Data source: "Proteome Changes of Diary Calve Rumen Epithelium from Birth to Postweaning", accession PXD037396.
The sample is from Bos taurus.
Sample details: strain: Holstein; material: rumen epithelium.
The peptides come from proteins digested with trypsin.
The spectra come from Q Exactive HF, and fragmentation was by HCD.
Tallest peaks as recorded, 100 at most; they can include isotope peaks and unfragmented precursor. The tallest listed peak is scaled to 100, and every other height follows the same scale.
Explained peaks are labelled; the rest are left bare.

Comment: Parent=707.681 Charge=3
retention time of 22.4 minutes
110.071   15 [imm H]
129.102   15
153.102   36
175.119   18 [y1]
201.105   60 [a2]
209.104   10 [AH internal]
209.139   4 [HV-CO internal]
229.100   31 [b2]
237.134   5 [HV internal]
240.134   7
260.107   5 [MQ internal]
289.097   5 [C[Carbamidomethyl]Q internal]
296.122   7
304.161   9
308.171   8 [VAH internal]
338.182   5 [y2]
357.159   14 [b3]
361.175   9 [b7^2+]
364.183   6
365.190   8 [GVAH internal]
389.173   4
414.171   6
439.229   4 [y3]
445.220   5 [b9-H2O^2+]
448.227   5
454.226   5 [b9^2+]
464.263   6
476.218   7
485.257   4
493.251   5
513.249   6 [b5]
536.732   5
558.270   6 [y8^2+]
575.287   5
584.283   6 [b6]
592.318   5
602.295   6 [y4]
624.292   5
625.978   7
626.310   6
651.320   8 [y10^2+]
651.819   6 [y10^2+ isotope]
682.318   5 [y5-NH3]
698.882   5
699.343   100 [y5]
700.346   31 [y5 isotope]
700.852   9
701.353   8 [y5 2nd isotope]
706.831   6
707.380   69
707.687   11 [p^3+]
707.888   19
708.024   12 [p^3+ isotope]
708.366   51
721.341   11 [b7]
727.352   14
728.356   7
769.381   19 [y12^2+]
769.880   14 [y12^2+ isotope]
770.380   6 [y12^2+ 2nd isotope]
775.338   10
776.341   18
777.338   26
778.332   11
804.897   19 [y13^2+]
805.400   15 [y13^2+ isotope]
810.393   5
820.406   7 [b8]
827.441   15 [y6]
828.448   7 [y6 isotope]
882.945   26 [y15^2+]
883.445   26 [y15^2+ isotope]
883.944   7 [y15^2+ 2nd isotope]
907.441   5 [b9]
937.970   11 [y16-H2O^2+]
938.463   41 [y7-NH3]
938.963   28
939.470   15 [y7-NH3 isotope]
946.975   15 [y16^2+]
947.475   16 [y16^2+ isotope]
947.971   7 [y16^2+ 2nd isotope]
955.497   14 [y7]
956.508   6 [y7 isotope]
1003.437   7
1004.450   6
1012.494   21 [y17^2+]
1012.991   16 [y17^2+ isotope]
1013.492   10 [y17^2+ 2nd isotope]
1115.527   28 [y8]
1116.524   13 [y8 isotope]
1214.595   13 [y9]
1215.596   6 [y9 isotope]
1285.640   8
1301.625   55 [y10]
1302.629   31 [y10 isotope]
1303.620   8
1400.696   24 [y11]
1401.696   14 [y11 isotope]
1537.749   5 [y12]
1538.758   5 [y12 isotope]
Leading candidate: PMQGVAHVSVC[Carbamidomethyl]QKPYTYR, 99%
Bond coverage: 16 of 17
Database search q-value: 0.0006
From protein: Alpha-2-macroglobulin like 1 (A2ML1, F1MB32)
Location: 251-268
Order not shown by the fragments: G4-V5